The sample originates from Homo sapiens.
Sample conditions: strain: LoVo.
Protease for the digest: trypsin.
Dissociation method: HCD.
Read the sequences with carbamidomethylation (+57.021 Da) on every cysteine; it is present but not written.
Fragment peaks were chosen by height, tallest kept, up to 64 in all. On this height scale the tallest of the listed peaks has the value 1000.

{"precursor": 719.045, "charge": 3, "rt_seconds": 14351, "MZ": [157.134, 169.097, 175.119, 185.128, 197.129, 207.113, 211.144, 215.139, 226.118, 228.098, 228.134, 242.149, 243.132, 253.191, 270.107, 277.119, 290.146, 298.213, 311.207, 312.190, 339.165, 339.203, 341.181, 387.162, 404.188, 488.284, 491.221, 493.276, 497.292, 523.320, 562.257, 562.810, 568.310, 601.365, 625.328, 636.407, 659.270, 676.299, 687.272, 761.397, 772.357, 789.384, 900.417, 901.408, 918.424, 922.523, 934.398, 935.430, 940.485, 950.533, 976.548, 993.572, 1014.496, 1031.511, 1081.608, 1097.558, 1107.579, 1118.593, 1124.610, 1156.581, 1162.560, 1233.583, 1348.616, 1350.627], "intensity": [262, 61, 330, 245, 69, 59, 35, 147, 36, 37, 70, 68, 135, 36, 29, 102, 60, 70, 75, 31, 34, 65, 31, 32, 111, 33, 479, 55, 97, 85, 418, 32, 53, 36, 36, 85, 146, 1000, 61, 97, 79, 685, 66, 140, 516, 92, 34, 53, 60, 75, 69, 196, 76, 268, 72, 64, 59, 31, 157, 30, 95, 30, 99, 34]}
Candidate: ALLGPALK[Carbamyl]DAMLELNASNDR (fairly confident); [Carbamyl]-ALLGPALKDAMLELNASNDR (doubtful)
The peaks do not settle the modification site.
Chemical formula: C91H155N27O31S; Bonds covered: 16 of 19; Protein match: Replication factor C subunit 2 (RFC2, P35250); Protein's organism: Homo sapiens; Measured neutral mass: 2154.113 Da
Ions assigned (best match): 157.13 is a2; 169.10 is internal-PA; 175.12 is y1; 185.13 is b2; 215.14 is internal-LE-CO; 226.12 is internal-GPA; 228.13 is internal-LN; 243.13 is internal-LE; 290.15 is y2; 298.21 is b3; 339.20 is internal-LGPA; 387.16 is y3-NH3; 404.19 is y3; 488.28 is b10-H2O++; 491.22 is y4; 497.29 is b10++; 523.32 is b6; 562.26 is y5; 562.81 is b11++; 568.31 is internal-PALK[Carbamyl]D; 636.41 is b7; 659.27 is y6-NH3; 676.30 is y6; 772.36 is y7-NH3; 789.38 is y7; 900.42 is y8-H2O; 901.41 is y8-NH3; 918.42 is y8; 976.55 is b10-NH3; 993.57 is b10; 1031.51 is y9; 1107.58 is b11-NH3; 1124.61 is b11; 1162.56 is y10; 1233.58 is y11; 1348.62 is y12